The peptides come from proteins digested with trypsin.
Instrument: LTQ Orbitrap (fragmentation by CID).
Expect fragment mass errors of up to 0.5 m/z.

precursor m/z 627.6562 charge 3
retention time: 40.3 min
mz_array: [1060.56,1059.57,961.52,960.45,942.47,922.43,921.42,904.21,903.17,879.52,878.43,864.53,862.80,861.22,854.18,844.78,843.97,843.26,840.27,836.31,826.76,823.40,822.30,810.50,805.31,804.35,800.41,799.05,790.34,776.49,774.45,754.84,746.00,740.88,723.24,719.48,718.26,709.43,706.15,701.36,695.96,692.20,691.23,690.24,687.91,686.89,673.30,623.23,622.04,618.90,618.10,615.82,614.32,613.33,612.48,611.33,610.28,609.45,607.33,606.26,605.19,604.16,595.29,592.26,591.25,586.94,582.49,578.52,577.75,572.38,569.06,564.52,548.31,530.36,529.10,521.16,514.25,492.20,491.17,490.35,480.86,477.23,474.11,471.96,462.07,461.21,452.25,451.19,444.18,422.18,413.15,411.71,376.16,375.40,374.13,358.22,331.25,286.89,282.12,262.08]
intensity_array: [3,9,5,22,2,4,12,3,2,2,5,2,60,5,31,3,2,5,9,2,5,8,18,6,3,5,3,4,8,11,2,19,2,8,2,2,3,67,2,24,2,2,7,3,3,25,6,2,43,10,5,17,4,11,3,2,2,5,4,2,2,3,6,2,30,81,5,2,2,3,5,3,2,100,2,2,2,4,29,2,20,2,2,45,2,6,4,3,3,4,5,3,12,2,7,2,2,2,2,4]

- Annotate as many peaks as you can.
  {"262.08": "y_2", "376.16": "y_3", "491.17": "y_4", "709.43": "y_6", "822.30": "y_7", "411.71": "y_7²⁺", "921.42": "y_8", "461.21": "y_8²⁺", "673.30": "b_4", "960.45": "b_7", "480.86": "b_7²⁺", "1059.57": "b_8", "586.94": "b_9²⁺", "854.18": "b_14²⁺", "474.11": "y_4-NH3", "691.23": "y_6-H2O", "942.47": "b_7-H2O", "471.96": "b_7-H2O²⁺", "686.89": "b_11-H2O²⁺", "530.36": "b_8²⁺ or a_3", "492.20": "y_4 isotope", "823.40": "y_7 isotope", "922.43": "y_8 isotope", "961.52": "b_7 isotope", "1060.56": "b_8 isotope"}

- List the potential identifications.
  (tmt)-QISDTSVVLSMDNSR 99%

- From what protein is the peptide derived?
  Keratin, type II cytoskeletal 7 (KRT7, P08729), residues 239 to 253 (shared; other genes: 1).

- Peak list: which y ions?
  y2, y3, y4, y6, y7 and y8.

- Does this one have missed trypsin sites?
  None present.

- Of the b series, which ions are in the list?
  b4, b7, b8, b9 and b14.